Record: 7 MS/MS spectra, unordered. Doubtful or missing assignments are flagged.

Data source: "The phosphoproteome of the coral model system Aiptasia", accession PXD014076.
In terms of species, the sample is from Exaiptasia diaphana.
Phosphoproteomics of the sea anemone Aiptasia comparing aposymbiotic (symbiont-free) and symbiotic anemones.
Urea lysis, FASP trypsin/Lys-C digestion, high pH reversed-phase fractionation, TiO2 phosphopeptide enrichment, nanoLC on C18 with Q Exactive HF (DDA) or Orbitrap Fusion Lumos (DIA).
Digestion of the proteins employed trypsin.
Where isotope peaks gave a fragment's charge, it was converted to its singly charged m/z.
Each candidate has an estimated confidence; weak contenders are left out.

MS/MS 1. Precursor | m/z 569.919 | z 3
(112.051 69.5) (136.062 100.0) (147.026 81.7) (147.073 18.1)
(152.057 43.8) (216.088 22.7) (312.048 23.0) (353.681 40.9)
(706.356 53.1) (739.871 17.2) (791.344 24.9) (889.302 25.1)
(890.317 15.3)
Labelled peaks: 706.356 = y(6)+; 353.681 = y(6)++; 889.302 = b(7)+; 791.344 = b(7)-H3PO4+
Likeliest peptide: RSSS[Phospho]FEDIPSM[Oxidation]VTR - unlikely; alternatively RSS[Phospho]SFEDIPSM[Oxidation]VTR - unlikely; alternatively RS[Phospho]SSFEDIPSM[Oxidation]VTR - unlikely
These differ only in where the modification sits.
Observed mass: 1706.735 Da

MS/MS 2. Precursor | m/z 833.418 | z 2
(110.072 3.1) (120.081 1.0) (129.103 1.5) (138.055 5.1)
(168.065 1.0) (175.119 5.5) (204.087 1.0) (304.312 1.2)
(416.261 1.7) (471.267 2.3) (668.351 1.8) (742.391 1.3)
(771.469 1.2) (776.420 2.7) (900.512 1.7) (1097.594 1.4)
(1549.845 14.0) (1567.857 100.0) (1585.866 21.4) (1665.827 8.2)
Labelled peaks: 175.119 = y(1)+; 416.261 = y(3)+; 771.469 = y(6)+; 900.512 = y(7)+; 471.267 = b(4)+; 1097.594 = y(9)-H3PO4+; 668.351 = b(6)-H3PO4+; 1665.827 = p+
Likeliest peptide: ISNRQS[Phospho]EILEQLR - probable
Observed mass: 1664.821 Da

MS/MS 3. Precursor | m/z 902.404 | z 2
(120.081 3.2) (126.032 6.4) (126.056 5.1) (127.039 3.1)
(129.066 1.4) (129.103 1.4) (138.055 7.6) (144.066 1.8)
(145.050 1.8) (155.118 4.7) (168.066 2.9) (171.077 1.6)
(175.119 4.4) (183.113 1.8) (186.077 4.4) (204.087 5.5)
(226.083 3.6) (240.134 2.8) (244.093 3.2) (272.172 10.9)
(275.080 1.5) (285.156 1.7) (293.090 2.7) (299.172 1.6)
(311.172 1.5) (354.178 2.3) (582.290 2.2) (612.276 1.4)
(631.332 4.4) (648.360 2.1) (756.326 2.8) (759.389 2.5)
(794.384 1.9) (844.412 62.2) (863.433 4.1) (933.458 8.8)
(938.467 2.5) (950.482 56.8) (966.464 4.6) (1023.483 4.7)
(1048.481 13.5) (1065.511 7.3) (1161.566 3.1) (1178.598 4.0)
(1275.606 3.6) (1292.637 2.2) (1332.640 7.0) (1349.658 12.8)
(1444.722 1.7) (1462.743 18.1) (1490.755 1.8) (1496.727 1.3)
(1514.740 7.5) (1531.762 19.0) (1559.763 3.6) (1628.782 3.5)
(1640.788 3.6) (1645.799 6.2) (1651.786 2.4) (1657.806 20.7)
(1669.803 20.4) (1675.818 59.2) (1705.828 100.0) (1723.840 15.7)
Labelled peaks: 175.119 = y(1)+; 272.172 = y(2)+; 648.360 = y(5)+; 950.482 = y(8)+; 1065.511 = y(9)+; 1178.598 = y(10)+; 1292.637 = y(11)+; 1349.658 = y(12)+; 1462.743 = y(13)+; 631.332 = y(5)-NH3+; 759.389 = y(6)-NH3+; 933.458 = y(8)-NH3+; 1048.481 = y(9)-NH3+; 1161.566 = y(10)-NH3+; 1275.606 = y(11)-NH3+; 1332.640 = y(12)-NH3+; 1444.722 = y(13)-H2O+; 1531.762 = y(14)-H3PO4+; 244.093 = b(3)-H3PO4+; 285.156 = int IGN
Likeliest peptide: SSS[Phospho]IGNIDSSQGYRPR - possible; alternatively S[Phospho]SSIGNIDSSQGYRPR - unlikely; alternatively SS[Phospho]SIGNIDSSQGYRPR - unlikely
These differ only in where the modification sits.
Protein: PH domain-containing protein (A0A913YIU6)
Protein's organism: Exaiptasia diaphana
Observed mass: 1802.793 Da

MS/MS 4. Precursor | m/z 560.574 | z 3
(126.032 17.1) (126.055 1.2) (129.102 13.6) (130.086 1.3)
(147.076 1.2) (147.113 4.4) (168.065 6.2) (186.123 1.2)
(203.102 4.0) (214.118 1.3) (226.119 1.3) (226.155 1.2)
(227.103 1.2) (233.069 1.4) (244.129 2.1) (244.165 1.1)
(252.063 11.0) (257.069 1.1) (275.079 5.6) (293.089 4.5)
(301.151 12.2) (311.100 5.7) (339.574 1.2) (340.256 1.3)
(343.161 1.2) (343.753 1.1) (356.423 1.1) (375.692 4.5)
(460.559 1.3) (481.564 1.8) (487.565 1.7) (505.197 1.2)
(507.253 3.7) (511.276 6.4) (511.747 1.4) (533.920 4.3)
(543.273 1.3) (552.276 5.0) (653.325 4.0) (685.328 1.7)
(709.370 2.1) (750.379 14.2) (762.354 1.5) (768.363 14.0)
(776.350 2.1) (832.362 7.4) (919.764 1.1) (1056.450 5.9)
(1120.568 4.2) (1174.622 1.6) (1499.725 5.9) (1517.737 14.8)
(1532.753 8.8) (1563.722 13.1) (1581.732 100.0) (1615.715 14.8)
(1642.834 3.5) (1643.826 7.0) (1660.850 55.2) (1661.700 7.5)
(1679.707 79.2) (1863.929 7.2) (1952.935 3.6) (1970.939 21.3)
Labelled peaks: 147.113 = y(1)+; 552.276 = y(6)+; 653.325 = y(7)+; 750.379 = y(8)+; 375.692 = y(8)++; 129.102 = y(1)-H2O+; 130.086 = y(1)-NH3+; 186.123 = y(2)-H2O+; 244.129 = y(3)-NH3+; 301.151 = y(4)-NH3+; 685.328 = b(6)-H3PO4+; 832.362 = b(7)-H3PO4+; 505.197 = b(8)-H2O++; 1679.707 = p+
Likeliest peptide: S[Phospho]DRKESM[Oxidation]PTSFGGGK - likely; alternatively SDRKES[Phospho]M[Oxidation]PTSFGGGK - unlikely
These differ only in where the modification sits.
Protein: C2 domain-containing protein (A0A913XBU8)
Protein's organism: Exaiptasia diaphana
Observed mass: 1678.700 Da

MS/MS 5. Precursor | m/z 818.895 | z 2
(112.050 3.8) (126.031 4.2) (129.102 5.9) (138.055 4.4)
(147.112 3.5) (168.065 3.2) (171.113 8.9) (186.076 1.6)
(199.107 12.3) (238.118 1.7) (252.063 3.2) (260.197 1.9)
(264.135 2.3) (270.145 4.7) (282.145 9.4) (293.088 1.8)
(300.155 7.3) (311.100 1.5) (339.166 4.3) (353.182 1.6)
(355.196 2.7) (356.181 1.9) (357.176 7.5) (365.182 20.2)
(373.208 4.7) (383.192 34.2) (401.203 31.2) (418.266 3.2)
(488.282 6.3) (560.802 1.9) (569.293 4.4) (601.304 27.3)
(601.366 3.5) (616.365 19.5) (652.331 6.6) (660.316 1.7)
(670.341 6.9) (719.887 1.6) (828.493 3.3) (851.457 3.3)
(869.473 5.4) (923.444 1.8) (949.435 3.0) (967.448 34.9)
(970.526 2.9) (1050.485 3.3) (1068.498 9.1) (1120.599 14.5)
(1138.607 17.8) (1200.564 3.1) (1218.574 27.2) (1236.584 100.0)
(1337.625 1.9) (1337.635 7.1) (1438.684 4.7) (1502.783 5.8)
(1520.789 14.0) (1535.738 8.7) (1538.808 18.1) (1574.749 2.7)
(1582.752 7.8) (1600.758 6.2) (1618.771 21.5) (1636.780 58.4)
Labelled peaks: 147.112 = y(1)+; 260.197 = y(2)+; 418.266 = y(4)+; 616.365 = y(6)+; 967.448 = y(9)+; 1068.498 = y(10)+; 1236.584 = y(12)+; 1337.635 = y(13)+; 1438.684 = y(14)+; 1535.738 = y(15)+; 199.107 = b(2)+; 300.155 = b(3)+; 401.203 = b(4)+; 569.293 = b(6)+; 670.341 = b(7)+; 129.102 = y(1)-H2O+; 869.473 = y(9)-H3PO4+; 949.435 = y(9)-H2O+; 970.526 = y(10)-H3PO4+; 1050.485 = y(10)-H2O+; 1138.607 = y(12)-H3PO4+; 1218.574 = y(12)-H2O+; 660.316 = y(13)-H2O++; 282.145 = b(3)-H2O+; 383.192 = b(4)-H2O+; 652.331 = b(7)-H2O+; 923.444 = b(10)-H3PO4+; 171.113 = a(2)+; 373.208 = a(4)+; 1636.780 = p+; 270.145 = int TPA; 357.176 = int ATPS
Likeliest peptide: TPTTPATPSS[Phospho]PTGTLK - probable; alternatively TPTTPATPS[Phospho]SPTGTLK - unlikely
These differ only in where the modification sits.
Protein: Calponin-homology (CH) domain-containing protein (A0A913WQX3)
Protein's organism: Exaiptasia diaphana
Observed mass: 1635.775 Da

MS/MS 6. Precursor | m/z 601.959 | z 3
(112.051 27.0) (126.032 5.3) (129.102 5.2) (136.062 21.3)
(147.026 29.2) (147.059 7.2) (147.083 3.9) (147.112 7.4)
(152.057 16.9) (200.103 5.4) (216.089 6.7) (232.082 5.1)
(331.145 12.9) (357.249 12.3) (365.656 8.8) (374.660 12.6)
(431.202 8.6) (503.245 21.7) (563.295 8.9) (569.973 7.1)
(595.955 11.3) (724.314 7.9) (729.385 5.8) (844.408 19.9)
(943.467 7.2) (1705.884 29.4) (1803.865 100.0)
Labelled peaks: 147.112 = y(1)+; 357.249 = y(3)+; 844.408 = y(8)+; 943.467 = y(9)+; 331.145 = b(5)++; 374.660 = b(6)++; 431.202 = b(7)++; 724.314 = b(13)++; 129.102 = y(1)-H2O+; 365.656 = b(6)-H2O++; 595.955 = p-H2O+++; 1803.865 = p+
Likeliest peptide: RSS[Phospho]IHSLVDDGAEPLK - possible; alternatively RS[Phospho]SIHSLVDDGAEPLK - possible
These differ only in where the modification sits.
Observed mass: 1802.855 Da

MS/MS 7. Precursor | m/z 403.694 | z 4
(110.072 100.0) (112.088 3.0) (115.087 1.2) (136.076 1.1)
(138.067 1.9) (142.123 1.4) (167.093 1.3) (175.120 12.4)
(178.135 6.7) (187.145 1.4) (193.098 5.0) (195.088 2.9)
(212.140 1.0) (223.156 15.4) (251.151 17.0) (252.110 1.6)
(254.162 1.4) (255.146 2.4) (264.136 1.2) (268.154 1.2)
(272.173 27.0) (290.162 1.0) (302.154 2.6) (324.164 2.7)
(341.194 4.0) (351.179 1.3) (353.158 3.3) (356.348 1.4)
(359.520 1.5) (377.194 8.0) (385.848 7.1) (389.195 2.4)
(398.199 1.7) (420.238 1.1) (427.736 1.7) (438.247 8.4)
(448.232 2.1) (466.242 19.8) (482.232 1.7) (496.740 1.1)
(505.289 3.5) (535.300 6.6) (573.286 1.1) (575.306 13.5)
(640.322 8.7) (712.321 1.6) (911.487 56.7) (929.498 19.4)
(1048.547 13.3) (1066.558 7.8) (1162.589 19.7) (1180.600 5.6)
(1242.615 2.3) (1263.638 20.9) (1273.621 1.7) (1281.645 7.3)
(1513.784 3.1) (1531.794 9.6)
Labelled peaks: 175.120 = y(1)+; 272.173 = y(2)+; 251.151 = b(2)+; 466.242 = b(5)+; 302.154 = b(6)++; 359.520 = b(10)+++; 254.162 = y(2)-H2O+; 255.146 = y(2)-NH3+; 341.194 = y(3)-H3PO4+; 438.247 = y(4)-H3PO4+; 535.300 = y(5)-H3PO4+; 268.154 = y(5)-H3PO4++; 427.736 = y(7)-H3PO4++; 911.487 = y(8)-H3PO4+; 1048.547 = y(9)-H3PO4+; 1162.589 = y(11)-H3PO4+; 1263.638 = y(12)-H3PO4+; 448.232 = b(5)-H2O+; 1242.615 = b(12)-H3PO4+; 223.156 = a(2)+; 167.093 = int GH-CO; 195.088 = int GH; 252.110 = int GGH; 353.158 = int TGGH; 377.194 = int GYR; 110.072 = Imm-H; 112.088 = Imm-R-NH3; 136.076 = Imm-Y
Likeliest peptide: HLTGGHGYRPPS[Phospho]PR - confident
Protein: Uncharacterized protein (A0A913XSV9)
Protein's organism: Exaiptasia diaphana
Observed mass: 1610.747 Da